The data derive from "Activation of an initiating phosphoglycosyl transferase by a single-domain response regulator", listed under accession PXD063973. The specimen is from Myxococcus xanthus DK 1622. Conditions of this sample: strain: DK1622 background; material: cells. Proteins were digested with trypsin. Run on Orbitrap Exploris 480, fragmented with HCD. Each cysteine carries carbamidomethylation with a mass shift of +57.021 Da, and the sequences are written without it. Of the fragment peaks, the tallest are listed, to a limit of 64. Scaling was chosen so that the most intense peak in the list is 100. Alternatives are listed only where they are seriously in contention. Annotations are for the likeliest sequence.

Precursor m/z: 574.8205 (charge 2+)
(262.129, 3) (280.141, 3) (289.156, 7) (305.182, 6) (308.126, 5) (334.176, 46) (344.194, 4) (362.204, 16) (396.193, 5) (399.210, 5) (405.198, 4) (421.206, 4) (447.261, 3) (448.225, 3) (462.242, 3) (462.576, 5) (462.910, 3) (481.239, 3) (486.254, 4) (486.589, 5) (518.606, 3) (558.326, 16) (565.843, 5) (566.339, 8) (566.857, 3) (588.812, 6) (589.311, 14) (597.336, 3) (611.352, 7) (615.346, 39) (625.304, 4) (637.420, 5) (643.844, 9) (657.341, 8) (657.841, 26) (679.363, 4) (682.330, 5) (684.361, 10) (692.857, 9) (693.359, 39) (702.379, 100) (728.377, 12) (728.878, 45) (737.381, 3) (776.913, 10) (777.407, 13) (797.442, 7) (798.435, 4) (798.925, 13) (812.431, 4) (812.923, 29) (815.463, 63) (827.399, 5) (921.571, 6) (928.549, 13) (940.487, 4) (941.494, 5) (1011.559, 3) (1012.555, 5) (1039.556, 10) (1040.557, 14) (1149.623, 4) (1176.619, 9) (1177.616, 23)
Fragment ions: y3 at 305.182, b3 at 334.176, y4-H2O at 344.194, y4 at 362.204, b4 at 447.261, y6 at 558.326, y7-H2O at 597.336, y7 at 615.346, y8 at 702.379, y9-NH3 at 798.435, y9 at 815.463, y10 at 928.549
Assignment: GYIISGPVGTGK
Confidence in the match: 50%
Runners-up: GYLLSGPVGTGK, 50%
I/L variants: identical fragment masses.